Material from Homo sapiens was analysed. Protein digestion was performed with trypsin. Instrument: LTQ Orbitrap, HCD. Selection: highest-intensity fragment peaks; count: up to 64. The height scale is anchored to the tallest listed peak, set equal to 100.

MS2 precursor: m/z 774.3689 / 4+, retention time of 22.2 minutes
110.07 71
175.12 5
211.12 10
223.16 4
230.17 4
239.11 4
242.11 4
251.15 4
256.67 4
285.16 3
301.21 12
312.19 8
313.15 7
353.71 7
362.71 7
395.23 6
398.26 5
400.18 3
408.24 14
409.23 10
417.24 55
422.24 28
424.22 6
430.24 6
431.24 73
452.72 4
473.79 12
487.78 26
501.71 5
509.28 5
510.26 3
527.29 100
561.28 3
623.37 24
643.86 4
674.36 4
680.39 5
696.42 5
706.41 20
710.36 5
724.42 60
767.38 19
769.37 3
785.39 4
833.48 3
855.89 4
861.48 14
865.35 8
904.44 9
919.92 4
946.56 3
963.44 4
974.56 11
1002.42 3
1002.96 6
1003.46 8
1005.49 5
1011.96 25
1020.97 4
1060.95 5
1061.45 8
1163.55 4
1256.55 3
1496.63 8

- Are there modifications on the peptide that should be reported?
  Yes, it is modified: a TMT 6/10/11-plex tag on the N-terminus and phosphorylation on S26.

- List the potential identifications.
  (tmt)-APPQTHLPSGASSGTGSASATHGGGS(ph)PPGTR
Probability correct: 99%
Alternative assignments: none

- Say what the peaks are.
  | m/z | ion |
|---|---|
| 527.29 | y5 |
| 431.24 | b6²⁺ |
| 110.07 | imm. H |
| 724.42 | b5 |
| 422.24 | b6-H2O²⁺ |
| 487.78 | b7²⁺ |
| 1011.96 | y24-H3PO4²⁺ |
| 623.37 | b4 |
| 706.41 | b5-H2O |
| 767.38 | y9-H3PO4 |
| 861.48 | b6 |
| 301.21 | b1 |
| 974.56 | b7 |
| 211.12 | int TH-CO |
| 904.44 | y10-H3PO4 |
| 865.35 | y9 |
| 1061.45 | y24²⁺+i |
| 313.15 | int PSGA |
| 430.24 | y4 |
| 424.22 | int PPQT |
| 398.26 | b2 |
| 710.36 | y8-H3PO4 |
| 509.28 | y5-H2O |
| 1005.49 | y11-H3PO4 |
| 1060.95 | y24²⁺ |
| 175.12 | y1 |
| 696.42 | a5 |
| 501.71 | y10²⁺ |
| 242.11 | int PSG |
| 643.86 | b11²⁺ |
| 1163.55 | y13-H3PO4 |
| 963.44 | y23-H3PO4²⁺ |
| 239.11 | int TH |
| 855.89 | y20-H3PO4²⁺ |
| 230.17 | whole tag |
| 251.15 | int HL |
| 223.16 | int HL-CO |
| 452.72 | y10-H3PO4²⁺ |
| 674.36 | int PPQTHL |
| 919.92 | y22-H3PO4²⁺ |
| 1002.42 | y10 |
| 510.26 | y5-NH3 |
| 946.56 | a7 |
| 561.28 | int PPQTH |
| 833.48 | a6 |
| 400.18 | int PSGAS |

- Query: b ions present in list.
  b1, b2, b4, b5, b6, b7 and b11.

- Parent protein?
  Large proline-rich protein BAG6 (BAG6, P46379), residues 88 to 118.

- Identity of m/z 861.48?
  Assignment for m/z 861.48: b6, i.e. the first 6 residues (APPQTH), charge 1+.

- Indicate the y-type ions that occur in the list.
  y1, y4, y5, y9, y10 and y24.